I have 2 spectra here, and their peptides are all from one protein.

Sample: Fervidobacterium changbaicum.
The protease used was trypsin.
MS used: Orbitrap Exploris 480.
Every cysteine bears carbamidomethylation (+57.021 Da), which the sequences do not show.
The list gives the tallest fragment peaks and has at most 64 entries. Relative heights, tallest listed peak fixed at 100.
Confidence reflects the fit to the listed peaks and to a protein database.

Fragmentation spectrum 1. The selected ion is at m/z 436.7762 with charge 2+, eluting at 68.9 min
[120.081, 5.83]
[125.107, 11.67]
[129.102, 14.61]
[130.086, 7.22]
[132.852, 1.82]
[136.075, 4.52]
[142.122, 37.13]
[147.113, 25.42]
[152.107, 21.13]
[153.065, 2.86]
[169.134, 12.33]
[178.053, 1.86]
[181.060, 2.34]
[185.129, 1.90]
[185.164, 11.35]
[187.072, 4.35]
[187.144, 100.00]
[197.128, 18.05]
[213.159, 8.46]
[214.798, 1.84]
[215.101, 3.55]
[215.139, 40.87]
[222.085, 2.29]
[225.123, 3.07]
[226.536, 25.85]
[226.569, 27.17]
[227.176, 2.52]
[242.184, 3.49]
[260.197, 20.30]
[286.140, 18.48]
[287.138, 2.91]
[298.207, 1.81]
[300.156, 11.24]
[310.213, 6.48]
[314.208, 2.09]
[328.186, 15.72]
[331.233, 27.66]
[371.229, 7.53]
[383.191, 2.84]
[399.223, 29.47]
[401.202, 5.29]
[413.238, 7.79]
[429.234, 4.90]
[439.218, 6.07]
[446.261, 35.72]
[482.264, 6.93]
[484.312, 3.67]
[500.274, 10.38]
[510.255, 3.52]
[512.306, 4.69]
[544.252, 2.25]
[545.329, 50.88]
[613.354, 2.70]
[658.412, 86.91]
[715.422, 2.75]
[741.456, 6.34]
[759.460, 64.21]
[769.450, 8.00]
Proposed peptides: {"LTLVDALK": 0.99}
Peak identities:
ion	m/z
y1	147.113
y2	260.197
y3	331.233
y4	446.261
y5	545.329
y6	658.412
y7	759.460
b2	215.139
b6	613.354
y1-H2O	129.102
y1-NH3	130.086
y2-H2O	242.184
y3-NH3	314.208
y4-NH3	429.234
y7-H2O	741.456
y7-H2O^2	371.229
b2-H2O	197.128
b3-H2O	310.213
a2	187.144
AL internal	185.129
LV-CO internal	185.164
DA internal	187.072
LV internal	213.159
VD internal	215.101
VDA internal	286.140
DAL internal	300.156
LVD internal	328.186
LVDA internal	399.223

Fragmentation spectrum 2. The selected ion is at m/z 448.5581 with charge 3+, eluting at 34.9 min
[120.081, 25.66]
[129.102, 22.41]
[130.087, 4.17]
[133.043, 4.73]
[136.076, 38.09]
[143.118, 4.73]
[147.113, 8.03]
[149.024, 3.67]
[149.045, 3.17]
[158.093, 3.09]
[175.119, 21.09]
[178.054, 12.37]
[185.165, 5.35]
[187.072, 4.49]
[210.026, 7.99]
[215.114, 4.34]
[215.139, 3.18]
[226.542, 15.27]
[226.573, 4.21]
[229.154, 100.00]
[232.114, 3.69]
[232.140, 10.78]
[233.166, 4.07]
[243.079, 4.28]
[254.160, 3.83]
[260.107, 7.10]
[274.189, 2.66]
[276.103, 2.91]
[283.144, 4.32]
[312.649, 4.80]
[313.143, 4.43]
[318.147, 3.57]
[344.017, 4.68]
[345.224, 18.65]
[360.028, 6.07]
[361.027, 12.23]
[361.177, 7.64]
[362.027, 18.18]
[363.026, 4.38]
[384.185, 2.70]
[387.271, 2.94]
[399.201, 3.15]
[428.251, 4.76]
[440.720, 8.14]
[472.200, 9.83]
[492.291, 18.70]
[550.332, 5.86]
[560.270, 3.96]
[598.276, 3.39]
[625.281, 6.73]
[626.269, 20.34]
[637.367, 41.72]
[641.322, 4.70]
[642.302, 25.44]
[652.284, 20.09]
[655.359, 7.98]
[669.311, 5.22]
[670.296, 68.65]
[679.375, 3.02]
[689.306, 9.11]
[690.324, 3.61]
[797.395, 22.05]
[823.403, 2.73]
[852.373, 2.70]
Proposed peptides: {"KSGETGEYFIGR": 0.99}
Peak identities:
ion	m/z
y1	175.119
y2	232.140
y3	345.224
y4	492.291
y5	655.359
b6	560.270
b7	689.306
b8	852.373
y1-NH3	158.093
y2-NH3	215.114
y7-H2O	823.403
b4-H2O	384.185
imm(F)	120.081
imm(Y)	136.076

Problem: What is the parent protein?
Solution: Type I glutamate--ammonia ligase (glnA, A0ABX5QTI6).

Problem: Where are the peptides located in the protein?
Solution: KSGETGEYFIGR (157-168), LTLVDALK (215-222).

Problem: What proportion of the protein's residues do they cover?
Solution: 20 of its 456 residues (4%).